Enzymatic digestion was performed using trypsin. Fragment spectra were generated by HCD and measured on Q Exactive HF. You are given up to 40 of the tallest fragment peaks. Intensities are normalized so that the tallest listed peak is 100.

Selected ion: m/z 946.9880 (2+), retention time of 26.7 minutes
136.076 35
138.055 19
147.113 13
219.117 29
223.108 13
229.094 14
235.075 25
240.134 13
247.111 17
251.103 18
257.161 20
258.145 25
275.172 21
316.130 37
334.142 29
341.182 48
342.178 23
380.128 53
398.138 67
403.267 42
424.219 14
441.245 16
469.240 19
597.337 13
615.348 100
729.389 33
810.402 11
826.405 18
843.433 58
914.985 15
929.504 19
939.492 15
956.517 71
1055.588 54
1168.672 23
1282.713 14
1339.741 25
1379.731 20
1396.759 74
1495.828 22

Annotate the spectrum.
[(136.076, "imm. Y"), (147.113, "y1"), (219.117, "int M[+15.9949]V-CO"), (223.108, "a2"), (229.094, "int NN"), (235.075, "int SM[+15.9949]"), (247.111, "int M[+15.9949]V"), (251.103, "b2"), (257.161, "y2-H2O"), (258.145, "y2-NH3"), (275.172, "y2"), (334.142, "b3-CH4SO"), (341.182, "int PDK"), (342.178, "int INN"), (380.128, "b3-H2O"), (398.138, "b3"), (403.267, "y3"), (441.245, "int VINN"), (469.240, "int PDKQ"), (597.337, "y5-H2O"), (615.348, "y5"), (729.389, "y6"), (826.405, "y7-NH3"), (843.433, "y7"), (914.985, "precursor-CH4SO^2+"), (939.492, "y8-NH3"), (956.517, "y8"), (1055.588, "y9"), (1168.672, "y10"), (1282.713, "y11"), (1339.741, "y12"), (1379.731, "y13-NH3"), (1396.759, "y13"), (1495.828, "y14")]

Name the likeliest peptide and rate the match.
YSM[+15.9949]VGGNLVINNPDKQK (0.99)

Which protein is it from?
Contactin-1 (CNTN1, A0ABI7YJX7), residues 91 to 107.

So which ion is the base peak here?
The m/z 615.348 peak is y5, meaning the last 5 residues (PDKQK), charge 1+.

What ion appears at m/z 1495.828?
For m/z 1495.828, the assignment is y14: the last 14 residues (VGGNLVINNPDKQK), charge 1+.

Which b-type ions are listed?
b2 and b3.